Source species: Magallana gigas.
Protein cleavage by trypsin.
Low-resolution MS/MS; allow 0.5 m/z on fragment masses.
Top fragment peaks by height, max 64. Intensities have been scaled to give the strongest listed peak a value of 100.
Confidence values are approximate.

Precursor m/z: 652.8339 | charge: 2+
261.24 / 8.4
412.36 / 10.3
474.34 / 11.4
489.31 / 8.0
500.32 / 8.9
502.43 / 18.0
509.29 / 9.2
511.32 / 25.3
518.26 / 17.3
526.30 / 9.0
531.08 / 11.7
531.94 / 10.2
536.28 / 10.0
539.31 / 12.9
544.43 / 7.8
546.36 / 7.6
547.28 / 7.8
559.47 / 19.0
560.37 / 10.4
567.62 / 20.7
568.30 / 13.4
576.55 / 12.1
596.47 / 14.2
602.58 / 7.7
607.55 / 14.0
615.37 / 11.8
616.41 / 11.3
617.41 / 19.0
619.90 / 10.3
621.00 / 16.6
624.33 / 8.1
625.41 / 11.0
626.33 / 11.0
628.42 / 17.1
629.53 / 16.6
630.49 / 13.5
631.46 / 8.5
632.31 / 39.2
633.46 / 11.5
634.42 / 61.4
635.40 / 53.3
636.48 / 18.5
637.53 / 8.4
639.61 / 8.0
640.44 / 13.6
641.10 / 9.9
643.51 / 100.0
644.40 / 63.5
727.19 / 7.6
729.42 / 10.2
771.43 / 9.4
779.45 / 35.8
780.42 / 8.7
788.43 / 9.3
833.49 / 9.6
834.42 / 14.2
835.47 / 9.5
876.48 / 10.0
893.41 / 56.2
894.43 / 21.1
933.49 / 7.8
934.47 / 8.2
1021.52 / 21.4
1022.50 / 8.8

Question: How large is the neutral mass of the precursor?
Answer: A neutral mass of 1303.653 Da follows from (m/z − 1.00728) × 2.

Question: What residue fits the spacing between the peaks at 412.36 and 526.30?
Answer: Difference 113.94, in line with asparagine (N) (residue mass 114.04).

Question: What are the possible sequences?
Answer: LGIQNFNEQNK
ID confidence: confident, 99%

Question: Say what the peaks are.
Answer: prec-H2O^2 (643.51) | y7 (893.41) | y5 (632.31) | y6 (779.45) | y8^2 (511.32) | y8 (1021.52) | y7 isotope (894.43) | y4 (518.26) | y10^2 (596.47) | y5 isotope (633.46) | b4 (412.36) | b5-NH3 (509.29) | b5 (526.30) | y8 isotope (1022.50) | y6 isotope (780.42) | y2 (261.24)

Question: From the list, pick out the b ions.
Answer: b4 and b5.